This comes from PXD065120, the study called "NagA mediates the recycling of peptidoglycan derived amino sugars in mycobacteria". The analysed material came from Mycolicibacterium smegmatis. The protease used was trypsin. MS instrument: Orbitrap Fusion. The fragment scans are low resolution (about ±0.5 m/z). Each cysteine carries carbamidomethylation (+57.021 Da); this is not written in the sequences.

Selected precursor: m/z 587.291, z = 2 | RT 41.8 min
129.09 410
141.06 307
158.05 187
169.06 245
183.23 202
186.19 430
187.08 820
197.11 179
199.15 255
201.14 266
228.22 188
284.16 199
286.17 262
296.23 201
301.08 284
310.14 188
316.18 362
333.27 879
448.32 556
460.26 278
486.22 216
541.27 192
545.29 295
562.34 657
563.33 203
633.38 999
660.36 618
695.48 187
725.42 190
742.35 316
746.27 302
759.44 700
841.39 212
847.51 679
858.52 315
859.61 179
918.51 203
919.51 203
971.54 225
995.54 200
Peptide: GEEVVAELGDR (confidence 0.99)
Molecular formula: C48H80N14O20
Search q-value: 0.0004
Species: Mycolicibacterium smegmatis
Measured neutral mass: 1172.567 Da
Order taken from the database: G1-E2, A6-E7, L8-R11
Assignments: 158.05 y1-NH3+, 169.06 b2-H2O+, 187.08 b2+, 286.17 y5-H2O++, 316.18 b3+, 460.26 y4+, 660.36 y6+, 759.44 y7+, 841.39 y8-NH3+, 858.52 y8+, 859.61 y8+ 13C, 971.54 a10+